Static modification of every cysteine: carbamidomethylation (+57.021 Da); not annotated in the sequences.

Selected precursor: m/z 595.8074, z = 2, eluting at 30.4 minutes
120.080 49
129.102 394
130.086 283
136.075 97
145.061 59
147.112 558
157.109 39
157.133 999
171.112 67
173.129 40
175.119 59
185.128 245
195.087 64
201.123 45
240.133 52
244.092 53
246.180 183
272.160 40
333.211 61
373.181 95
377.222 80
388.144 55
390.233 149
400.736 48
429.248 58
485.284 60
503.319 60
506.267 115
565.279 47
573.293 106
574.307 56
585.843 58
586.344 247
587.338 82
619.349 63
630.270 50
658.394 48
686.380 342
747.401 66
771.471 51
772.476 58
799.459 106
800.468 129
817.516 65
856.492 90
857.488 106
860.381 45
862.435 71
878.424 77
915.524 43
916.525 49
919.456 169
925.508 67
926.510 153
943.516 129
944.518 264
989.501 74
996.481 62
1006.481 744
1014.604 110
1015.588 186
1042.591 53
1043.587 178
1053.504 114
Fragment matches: 147.112 (y1), 246.180 (y2), 377.222 (y3), 506.267 (y4), 619.349 (y5), 747.401 (y6), 862.435 (y7), 919.456 (y8), 1006.481 (y9), 185.128 (b2), 272.160 (b3), 129.102 (y1-H2O), 130.086 (y1-NH3), 157.133 (a2), 145.061 (int(SG)), 173.129 (int(IS-CO)), 201.123 (int(IS)), 244.092 (int(DQ)), 388.144 (int(SGDQ))
Leading candidate: AISGDQIEMVK, 99%
Mods: none | Calculated monoisotopic mass: 1189.6013 Da | Backbone bonds with an ion: 9 of 10 | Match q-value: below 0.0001 | From protein: RNA-directed RNA polymerase (rrf-1, G5ECM1) | Taxon: Caenorhabditis elegans

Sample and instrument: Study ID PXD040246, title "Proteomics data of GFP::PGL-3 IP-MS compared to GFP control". Derived from Caenorhabditis elegans. Proteolysis was carried out with trypsin. Fragment spectra were generated by HCD and measured on Orbitrap Exploris 480.